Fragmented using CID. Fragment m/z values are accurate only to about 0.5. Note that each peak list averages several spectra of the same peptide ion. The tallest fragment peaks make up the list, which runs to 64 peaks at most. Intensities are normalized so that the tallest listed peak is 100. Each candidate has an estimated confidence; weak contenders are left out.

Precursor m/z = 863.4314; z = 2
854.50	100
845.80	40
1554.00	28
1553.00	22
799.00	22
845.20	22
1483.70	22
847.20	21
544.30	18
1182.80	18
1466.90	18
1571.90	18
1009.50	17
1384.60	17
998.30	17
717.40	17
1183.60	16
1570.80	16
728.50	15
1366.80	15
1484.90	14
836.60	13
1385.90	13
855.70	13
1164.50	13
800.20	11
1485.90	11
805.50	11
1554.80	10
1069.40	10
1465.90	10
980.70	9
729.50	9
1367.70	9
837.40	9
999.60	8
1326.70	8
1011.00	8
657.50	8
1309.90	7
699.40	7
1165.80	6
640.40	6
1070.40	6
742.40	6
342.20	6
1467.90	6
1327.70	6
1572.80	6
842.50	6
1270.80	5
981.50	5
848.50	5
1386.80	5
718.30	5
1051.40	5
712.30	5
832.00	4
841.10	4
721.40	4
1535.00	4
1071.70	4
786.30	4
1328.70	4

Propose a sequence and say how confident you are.
ENRPGYPAIAISDVSH, almost certain, 99%

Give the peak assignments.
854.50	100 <p-H2O²⁺>
845.80	40 <n/a>
1554.00	28 <n/a>
1553.00	22 <n/a>
799.00	22 <y15²⁺>
845.20	22 <n/a>
1483.70	22 <b14>
847.20	21 <n/a>
544.30	18 <y5>
1182.80	18 <b11>
1466.90	18 <n/a>
1571.90	18 <b15 13C>
1009.50	17 <y10>
1384.60	17 <b13>
998.30	17 <b9>
717.40	17 <b6>
1183.60	16 <n/a>
1570.80	16 <b15>
728.50	15 <y7>
1366.80	15 <b13-H2O>
1484.90	14 <n/a>
836.60	13 <n/a>
1385.90	13 <n/a>
855.70	13 <n/a>
1164.50	13 <b11-H2O>
800.20	11 <n/a>
1485.90	11 <n/a>
805.50	11 <n/a>
1554.80	10 <n/a>
1069.40	10 <b10>
1465.90	10 <b14-H2O or y14-NH3>
980.70	9 <n/a>
729.50	9 <y7 13C>
1367.70	9 <n/a>
837.40	9 <n/a>
999.60	8 <n/a>
1326.70	8 <y13>
1011.00	8 <n/a>
657.50	8 <y6>
1309.90	7 <n/a>
699.40	7 <b6-H2O>
1165.80	6 <b11-NH3>
640.40	6 <y6-NH3>
1070.40	6 <b10 13C>
742.40	6 <n/a>
342.20	6 <y3>
1467.90	6 <n/a>
1327.70	6 <y13 13C>
1572.80	6 <n/a>
842.50	6 <n/a>
1270.80	5 <n/a>
981.50	5 <n/a>
848.50	5 <n/a>
1386.80	5 <n/a>
718.30	5 <b6 13C>
1051.40	5 <b10-H2O>
712.30	5 <n/a>
832.00	4 <n/a>
841.10	4 <n/a>
721.40	4 <n/a>
1535.00	4 <n/a>
1071.70	4 <n/a>
786.30	4 <n/a>
1328.70	4 <n/a>

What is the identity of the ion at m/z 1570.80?
m/z 1570.80 = b15; the first 15 residues (ENRPGYPAIAISDVS), charge 1+.

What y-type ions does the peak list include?
y3, y5, y6, y7, y10, y13 and y15.